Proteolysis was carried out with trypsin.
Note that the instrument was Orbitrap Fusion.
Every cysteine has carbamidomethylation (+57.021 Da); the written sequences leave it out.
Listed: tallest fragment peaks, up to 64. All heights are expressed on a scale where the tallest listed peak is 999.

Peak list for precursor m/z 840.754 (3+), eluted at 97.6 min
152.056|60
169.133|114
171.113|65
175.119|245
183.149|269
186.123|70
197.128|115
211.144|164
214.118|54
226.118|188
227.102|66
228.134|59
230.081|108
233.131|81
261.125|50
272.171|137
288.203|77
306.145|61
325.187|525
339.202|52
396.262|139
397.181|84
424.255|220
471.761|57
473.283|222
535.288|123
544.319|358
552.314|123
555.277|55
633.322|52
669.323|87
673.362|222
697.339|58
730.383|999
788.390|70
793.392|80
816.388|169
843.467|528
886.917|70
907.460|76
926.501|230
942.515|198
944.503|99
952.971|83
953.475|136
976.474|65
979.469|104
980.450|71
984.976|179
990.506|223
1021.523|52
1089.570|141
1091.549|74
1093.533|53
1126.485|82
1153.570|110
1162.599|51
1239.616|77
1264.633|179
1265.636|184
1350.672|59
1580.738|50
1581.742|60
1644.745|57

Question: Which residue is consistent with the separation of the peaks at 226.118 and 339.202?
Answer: For a gap of 113.084, the match is leucine or isoleucine (L/I), with residue mass 113.084.

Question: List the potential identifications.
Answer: GAPLNVPVKDDNFYM[Oxidation]LGEAGQIR
Probability: 99%

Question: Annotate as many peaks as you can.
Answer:
mz,ion
175.119,y1 +R
288.203,y2 +I
473.283,y4 +GQ
544.319,y5 +A
673.362,y6 +E
730.383,y7 +G
843.467,y8 +L
990.506,y9 +M[Oxidation]
1153.570,y10 +Y
1644.745,y14
886.917,y15 2+ +K
984.976,y17 2+ +PV
226.118,b3 +GAP
339.202,b4 +L
552.314,b6 +NV
926.501,y9-CH4SO
1089.570,y10-CH4SO
1580.738,y14-CH4SO
535.288,b6-NH3
1350.672,b13-NH3
169.133,int VP-CO
171.113,int LG
183.149,int PL-CO
186.123,int NV-CO
197.128,int VP
211.144,int PL
214.118,int NV
228.134,int LN
233.131,int M[Oxidation]L-CO
261.125,int M[Oxidation]L
325.187,int PLN
424.255,int PLNV
555.277,int PVKDD
669.323,int PVKDDN
1581.742,y14-CH4SO M+1

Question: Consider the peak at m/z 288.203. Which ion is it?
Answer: mz=288.203; ion=y2; description=the last 2 residues (IR), charge 1+